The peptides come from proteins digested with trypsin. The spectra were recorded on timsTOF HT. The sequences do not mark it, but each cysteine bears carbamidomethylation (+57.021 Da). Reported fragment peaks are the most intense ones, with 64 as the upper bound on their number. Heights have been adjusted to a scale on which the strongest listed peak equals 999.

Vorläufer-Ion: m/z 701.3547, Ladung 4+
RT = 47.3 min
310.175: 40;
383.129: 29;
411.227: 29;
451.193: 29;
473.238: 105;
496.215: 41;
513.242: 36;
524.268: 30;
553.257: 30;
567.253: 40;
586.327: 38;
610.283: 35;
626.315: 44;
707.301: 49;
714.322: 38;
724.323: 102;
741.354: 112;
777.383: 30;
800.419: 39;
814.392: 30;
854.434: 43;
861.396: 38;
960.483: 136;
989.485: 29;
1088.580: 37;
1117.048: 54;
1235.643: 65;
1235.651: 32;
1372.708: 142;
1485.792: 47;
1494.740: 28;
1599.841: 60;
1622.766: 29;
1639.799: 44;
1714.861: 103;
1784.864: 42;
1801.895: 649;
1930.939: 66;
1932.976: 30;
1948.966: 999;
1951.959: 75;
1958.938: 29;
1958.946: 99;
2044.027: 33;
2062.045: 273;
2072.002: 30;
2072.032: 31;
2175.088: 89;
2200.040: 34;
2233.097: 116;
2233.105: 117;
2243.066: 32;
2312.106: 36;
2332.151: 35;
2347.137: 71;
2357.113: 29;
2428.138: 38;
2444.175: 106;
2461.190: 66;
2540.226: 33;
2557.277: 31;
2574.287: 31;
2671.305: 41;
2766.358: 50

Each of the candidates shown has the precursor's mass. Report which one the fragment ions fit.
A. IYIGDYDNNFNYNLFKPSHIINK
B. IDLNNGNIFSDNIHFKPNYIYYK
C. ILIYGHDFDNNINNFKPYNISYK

B: IDLNNGNIFSDNIHFKPNYIYYK. Matching b and y ions: 0 for A, 22 for B and 2 for C.

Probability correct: 0.99
Explained peaks: 310.175 -> y2 +YK; 473.238 -> y3 +Y; 586.327 -> y4 +I; 960.483 -> y7 +PNY; 1088.580 -> y8 +K; 1235.643 -> y9 +F; 1372.708 -> y10 +H; 1485.792 -> y11 +I; 1599.841 -> y12 +N; 800.419 -> y12++; 1714.861 -> y13 +D; 1801.895 -> y14 +S; 1948.966 -> y15 +F; 2062.045 -> y16 +I; 2233.105 -> y18 +GN; 1117.048 -> y18++; 2347.137 -> y19 +N; 2461.190 -> y20 +N; 2574.287 -> y21 +L; 741.354 -> b7; 854.434 -> b8 +I; 777.383 -> b20+++; 1784.864 -> y14-NH3; 1930.939 -> y15-H2O; 2044.027 -> y16-H2O; 2444.175 -> y20-NH3; 2557.277 -> y21-NH3; 2671.305 -> y22-H2O; 553.257 -> b5-NH3; 610.283 -> b6-NH3; 724.323 -> b7-NH3; 2200.040 -> b19-NH3